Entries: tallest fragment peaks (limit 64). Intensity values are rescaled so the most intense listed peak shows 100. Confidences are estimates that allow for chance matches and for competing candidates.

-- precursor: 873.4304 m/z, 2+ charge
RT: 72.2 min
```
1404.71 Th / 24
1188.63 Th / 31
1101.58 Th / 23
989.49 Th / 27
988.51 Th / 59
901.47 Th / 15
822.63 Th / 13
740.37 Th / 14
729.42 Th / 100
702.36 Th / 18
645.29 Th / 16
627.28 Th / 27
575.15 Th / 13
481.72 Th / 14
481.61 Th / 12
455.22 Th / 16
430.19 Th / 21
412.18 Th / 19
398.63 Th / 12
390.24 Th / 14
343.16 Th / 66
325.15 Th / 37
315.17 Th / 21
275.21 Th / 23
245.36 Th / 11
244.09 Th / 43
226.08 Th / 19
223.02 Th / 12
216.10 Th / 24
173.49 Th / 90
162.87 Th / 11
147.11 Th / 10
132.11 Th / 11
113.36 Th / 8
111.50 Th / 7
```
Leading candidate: (fo)-NTVSQSISGDPEIDKK, probability 90%
PTMs: formylation on the N-terminus | Elemental formula: C72H120N20O30 | Calculated mass: 1744.8479 Da | Share of listed intensity explained: 70% | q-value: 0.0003 | From protein: Eukaryotic translation initiation factor 2A (EIF2A, Q9BY44)
Fragment assignments: 729.42 y6, 343.16 b3, 988.51 y9, 244.09 b2, 325.15 b3-H2O, 1188.63 y11, 627.28 b6-H2O, 216.10 a2, 1101.58 y10, 275.21 y2, 315.17 a3, 430.19 b4, 226.08 b2-H2O, 412.18 b4-H2O, 702.36 y13++, 645.29 b6, 455.22 internal DPEI, 901.47 y8, 390.24 y3, 740.37 b7-H2O, 147.11 y1

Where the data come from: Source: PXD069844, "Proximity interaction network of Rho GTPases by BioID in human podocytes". The material is from Homo sapiens. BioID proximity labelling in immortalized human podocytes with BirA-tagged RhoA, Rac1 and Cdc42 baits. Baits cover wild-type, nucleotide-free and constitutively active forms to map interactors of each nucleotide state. The proteins were cleaved with trypsin. The measurements were made on Orbitrap Fusion.